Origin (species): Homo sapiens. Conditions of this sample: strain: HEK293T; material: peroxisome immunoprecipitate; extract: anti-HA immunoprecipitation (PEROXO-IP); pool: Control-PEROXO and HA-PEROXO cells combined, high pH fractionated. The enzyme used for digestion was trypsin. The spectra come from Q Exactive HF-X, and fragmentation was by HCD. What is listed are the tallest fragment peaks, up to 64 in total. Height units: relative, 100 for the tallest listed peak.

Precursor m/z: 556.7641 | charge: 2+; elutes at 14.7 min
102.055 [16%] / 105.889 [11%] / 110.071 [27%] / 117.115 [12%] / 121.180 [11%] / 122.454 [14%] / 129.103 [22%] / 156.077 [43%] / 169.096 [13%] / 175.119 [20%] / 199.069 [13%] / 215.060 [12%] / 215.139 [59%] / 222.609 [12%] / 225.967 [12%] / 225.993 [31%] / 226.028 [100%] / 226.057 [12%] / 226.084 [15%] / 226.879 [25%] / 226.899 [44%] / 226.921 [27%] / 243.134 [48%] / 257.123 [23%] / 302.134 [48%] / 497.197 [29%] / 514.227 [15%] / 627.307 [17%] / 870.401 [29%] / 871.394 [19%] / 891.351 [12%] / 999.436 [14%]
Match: LEENLQETH - 99%
PTMs: none
Mass error: -0.8 ppm
Intensity explained: 40%
Backbone bonds with an ion: 6 of 8
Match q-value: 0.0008
Protein match: Solute carrier family 35 member F2 (SLC35F2, Q8IXU6)
Protein positions: 362-370
Observed mass: 1111.514 Da
Peptide ends: one end was not made by the enzyme
Residues whose order the peaks leave open: E3-N4, Q6-E7
Assignments: 156.077 -> y1+ | 257.123 -> y2+ | 514.227 -> y4+ | 627.307 -> y5+ | 870.401 -> y7+ | 999.436 -> y8+ | 243.134 -> b2+ | 497.197 -> y4-NH3+ | 215.139 -> a2+ | 102.055 -> imm E | 110.071 -> imm H